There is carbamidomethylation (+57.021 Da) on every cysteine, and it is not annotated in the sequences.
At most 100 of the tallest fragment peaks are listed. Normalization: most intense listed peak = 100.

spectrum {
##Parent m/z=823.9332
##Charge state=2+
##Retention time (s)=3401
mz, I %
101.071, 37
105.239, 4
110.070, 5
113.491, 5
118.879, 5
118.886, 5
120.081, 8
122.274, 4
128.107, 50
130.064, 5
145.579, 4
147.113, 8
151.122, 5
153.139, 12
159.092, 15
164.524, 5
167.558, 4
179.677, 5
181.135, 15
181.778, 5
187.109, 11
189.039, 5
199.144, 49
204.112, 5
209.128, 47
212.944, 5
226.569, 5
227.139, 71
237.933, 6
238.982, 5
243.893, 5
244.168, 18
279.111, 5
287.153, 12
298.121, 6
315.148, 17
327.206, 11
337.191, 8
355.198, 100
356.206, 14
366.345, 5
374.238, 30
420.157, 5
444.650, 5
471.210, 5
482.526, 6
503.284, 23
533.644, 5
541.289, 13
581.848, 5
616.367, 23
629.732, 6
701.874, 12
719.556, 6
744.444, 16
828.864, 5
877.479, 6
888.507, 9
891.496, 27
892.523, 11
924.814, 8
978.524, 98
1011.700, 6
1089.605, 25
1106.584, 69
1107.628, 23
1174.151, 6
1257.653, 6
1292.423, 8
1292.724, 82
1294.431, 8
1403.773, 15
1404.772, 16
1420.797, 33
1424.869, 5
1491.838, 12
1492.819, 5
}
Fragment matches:
147.113  y1 +K
374.238  y4 +GGL
503.284  y5 +E
616.367  y6 +L
891.496  y8 +FQ
978.524  y9 +S
1106.584  y10 +Q
227.139  b2 +(ac)-IA
355.198  b3 +Q
209.128  b2-H2O
337.191  b3-H2O
128.107  a1
199.144  a2
327.206  a3
287.153  internal-QW-CO
315.148  internal-QW
101.071  imm. Q
120.081  imm. F
159.092  imm. W
Interpretation: (ac)-IAQWQSFQLEGGLK [99%]
Formula: C76H115N19O22
Precursor error: +3.3 ppm
Backbone bonds with an ion: 9 of 13
From protein: Alpha-2-macroglobulin (A2M, P01023)
Position in protein: 175-188
Taxon: Homo sapiens
Observed mass: 1645.852 Da

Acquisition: The origin of the sample is Homo sapiens. enzyme=trypsin. Tandem mass spectra were obtained by HCD.